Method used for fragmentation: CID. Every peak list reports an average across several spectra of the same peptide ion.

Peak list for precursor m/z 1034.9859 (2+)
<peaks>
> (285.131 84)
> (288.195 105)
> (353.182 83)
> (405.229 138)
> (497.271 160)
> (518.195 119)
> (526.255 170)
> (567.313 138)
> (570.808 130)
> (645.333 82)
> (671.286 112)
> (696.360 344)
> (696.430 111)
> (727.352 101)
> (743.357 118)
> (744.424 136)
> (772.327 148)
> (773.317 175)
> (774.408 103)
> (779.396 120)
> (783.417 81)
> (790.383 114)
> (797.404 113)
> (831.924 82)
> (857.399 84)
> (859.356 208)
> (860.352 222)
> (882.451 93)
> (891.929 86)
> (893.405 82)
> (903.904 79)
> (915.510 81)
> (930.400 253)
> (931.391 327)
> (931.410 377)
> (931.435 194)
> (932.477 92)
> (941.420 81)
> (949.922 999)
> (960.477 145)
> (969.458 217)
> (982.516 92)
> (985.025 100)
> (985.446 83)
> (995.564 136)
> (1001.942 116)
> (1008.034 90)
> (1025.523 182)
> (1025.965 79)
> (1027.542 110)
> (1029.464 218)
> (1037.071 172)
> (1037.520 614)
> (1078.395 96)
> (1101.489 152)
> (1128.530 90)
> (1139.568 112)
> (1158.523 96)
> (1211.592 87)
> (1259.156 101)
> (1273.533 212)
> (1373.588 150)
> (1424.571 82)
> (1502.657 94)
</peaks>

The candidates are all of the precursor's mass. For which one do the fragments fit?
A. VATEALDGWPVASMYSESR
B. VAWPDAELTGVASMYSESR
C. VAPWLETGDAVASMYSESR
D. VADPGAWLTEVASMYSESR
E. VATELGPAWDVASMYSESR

It's C: VAPWLETGDAVASMYSESR. Counting the matched b and y ions gives 7 for A, 8 for B, 13 for C, 8 for D and 7 for E.

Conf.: 99%
Fragment matches:
526.255: internal PWLE
567.313: b5
696.360: b6
772.327: y6
779.396: b7-18
797.404: b7
859.356: y7
860.352: y7 isotope
930.400: y8
941.420: y17-17(2+)
949.922: y17(2+)
969.458: b9
985.446: y18(2+)
1025.965: prec-18(2+)
1029.464: y9
1139.568: b11
1373.588: y13
1502.657: y14